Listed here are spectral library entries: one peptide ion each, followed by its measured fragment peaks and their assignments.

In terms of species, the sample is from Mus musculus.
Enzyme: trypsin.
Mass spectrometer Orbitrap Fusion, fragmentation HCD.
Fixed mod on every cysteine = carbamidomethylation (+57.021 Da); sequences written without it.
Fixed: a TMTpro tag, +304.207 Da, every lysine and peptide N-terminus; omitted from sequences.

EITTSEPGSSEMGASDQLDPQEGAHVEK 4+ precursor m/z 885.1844
[155.0817,9] internal-PG
[173.5006,82]
[230.1707,9]
[242.1144,14] internal-PGS
[305.2152,9] cleaved tag
[311.1364,12]
[316.1143,11]
[387.1526,28]
[434.2596,22] b1
[440.1772,10]
[451.3226,17] y1
[458.1884,13] internal-PGSSE
[539.3320,15]
[547.3452,20] b2
[580.3652,24] y2
[648.3943,14] b3
[649.8575,84] y9^2
[653.4202,13]
[679.4318,21] y3
[702.3955,21]
[707.3718,13] y10^2
[749.4391,19] b4
[766.5016,12]
[816.4923,19] y4
[818.4623,12] b5-H2O
[836.4702,18] b5
[852.9828,17]
[853.4780,43]
[858.7480,10]
[928.9731,11] y14^2
[929.4749,19] y14^2 M+1
[937.5220,14] a6
[944.5524,11] y6
[947.5034,21] b6-H2O
[965.5146,100] b6
[993.0019,11] y16^2
[1138.5620,16]
[1267.6005,20]
[1298.7057,25] y9
[1526.6919,9]
Assignment confidence: 99%

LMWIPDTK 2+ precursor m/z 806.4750
[136.0761,24]
[155.1626,10]
[159.0922,9] Imm-W
[173.5000,74]
[187.0716,7]
[230.1707,14]
[232.1767,6]
[233.1812,6]
[243.1531,14]
[271.1488,12]
[305.2159,25] cleaved tag
[388.2898,7]
[390.3064,12] a1
[418.3005,36] b1
[418.3334,8]
[446.3320,21]
[451.3222,36] y1
[549.3422,40] b2
[552.3707,31] y2
[580.3644,8]
[602.3172,6]
[603.7239,6]
[609.3268,6]
[707.4263,16] a3
[709.3905,6]
[732.4214,12]
[735.4217,61] b3
[764.4503,100] y4
[798.4359,21]
[820.5122,12] a4
[821.4086,6]
[848.5049,32] b4
[877.5318,7] y5
[899.5536,10]
[911.5184,18]
[1166.6757,12]
[1450.8153,9]
[1451.8140,10]
[1455.8447,7]
[1456.8469,12]
Assignment confidence: 99%